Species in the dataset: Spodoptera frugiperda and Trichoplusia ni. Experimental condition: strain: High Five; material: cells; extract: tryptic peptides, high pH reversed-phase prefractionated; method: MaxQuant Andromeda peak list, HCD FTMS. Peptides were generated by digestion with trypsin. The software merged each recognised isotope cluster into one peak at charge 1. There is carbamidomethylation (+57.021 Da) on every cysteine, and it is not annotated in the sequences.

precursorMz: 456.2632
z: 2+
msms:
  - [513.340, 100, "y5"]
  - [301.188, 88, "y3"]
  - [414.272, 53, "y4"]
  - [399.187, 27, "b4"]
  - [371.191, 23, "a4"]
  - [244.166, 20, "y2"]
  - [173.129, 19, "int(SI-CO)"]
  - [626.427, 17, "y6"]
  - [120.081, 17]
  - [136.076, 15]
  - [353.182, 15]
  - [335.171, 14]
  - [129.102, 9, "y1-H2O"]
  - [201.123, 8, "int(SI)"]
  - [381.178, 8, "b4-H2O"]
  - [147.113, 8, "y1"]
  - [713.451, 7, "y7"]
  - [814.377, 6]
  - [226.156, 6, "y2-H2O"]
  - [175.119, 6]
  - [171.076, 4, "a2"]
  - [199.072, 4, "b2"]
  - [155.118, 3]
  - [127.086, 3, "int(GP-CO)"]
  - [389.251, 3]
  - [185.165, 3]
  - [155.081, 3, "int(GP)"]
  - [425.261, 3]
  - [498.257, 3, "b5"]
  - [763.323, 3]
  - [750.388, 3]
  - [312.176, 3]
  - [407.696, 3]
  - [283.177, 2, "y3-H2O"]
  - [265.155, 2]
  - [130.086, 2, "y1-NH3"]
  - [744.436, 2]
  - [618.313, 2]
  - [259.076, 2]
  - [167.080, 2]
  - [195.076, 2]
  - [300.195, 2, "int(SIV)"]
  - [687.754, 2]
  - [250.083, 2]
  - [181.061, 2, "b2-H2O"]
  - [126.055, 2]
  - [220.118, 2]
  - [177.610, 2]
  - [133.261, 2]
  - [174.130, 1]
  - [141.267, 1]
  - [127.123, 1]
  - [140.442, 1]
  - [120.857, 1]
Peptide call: (-18.01)-ESSIVIGPK (likely)
Observed mass: 910.512 Da